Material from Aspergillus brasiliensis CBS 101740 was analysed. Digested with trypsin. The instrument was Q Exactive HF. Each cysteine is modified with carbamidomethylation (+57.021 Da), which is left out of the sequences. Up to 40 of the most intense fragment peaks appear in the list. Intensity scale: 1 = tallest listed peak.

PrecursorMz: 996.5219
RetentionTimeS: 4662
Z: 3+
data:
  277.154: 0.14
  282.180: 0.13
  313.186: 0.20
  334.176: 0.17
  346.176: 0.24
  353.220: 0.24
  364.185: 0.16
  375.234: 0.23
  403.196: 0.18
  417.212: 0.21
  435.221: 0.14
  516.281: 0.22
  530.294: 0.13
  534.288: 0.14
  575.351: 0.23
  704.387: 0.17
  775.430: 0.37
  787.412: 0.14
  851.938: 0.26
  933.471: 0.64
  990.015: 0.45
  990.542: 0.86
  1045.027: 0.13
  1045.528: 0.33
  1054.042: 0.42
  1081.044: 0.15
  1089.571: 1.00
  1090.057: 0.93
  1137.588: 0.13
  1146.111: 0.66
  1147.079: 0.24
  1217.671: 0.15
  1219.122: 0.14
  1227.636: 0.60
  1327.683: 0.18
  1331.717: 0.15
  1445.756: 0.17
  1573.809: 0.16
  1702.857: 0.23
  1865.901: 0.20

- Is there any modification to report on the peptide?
  None to report.

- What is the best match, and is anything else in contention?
  VAYSLYLAQLYEQNNQVSKAETVLSR, probability 99%

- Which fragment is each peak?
  - 375.234: y3
- 575.351: y5
- 704.387: y6
- 775.430: y7
- 990.542: y9
- 1217.671: y11
- 1331.717: y12
- 1445.756: y13
- 1573.809: y14
- 787.412: y14^2
- 1702.857: y15
- 851.938: y15^2
- 1865.901: y16
- 933.471: y16^2
- 990.015: y17^2
- 1054.042: y18^2
- 1089.571: y19^2
- 1146.111: y20^2
- 1227.636: y21^2
- 1327.683: y23^2
- 334.176: b3
- 534.288: b5
- 1045.027: y18-H2O^2
- 1045.528: y18-NH3^2
- 1081.044: y19-NH3^2
- 1137.588: y20-NH3^2
- 1219.122: y21-NH3^2
- 403.196: b4-H2O
- 516.281: b5-H2O
- 277.154: internal LY
- 313.186: internal LAQ
- 346.176: internal YSL-H2O
- 364.185: internal YSL
- 435.221: internal AYSL

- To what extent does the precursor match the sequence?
  Using the theoretical m/z of 996.5206, one obtains an error of +1.3 ppm.

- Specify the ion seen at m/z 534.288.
  The ion at m/z 534.288 is b5, corresponding to the first 5 residues (VAYSL), charge 1+.

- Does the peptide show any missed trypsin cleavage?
  The chain stayed uncut after K19, which makes 1.

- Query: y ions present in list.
  y3, y5, y6, y7, y9, y11, y12, y13, y14, y15, y16, y17, y18, y19, y20, y21 and y23.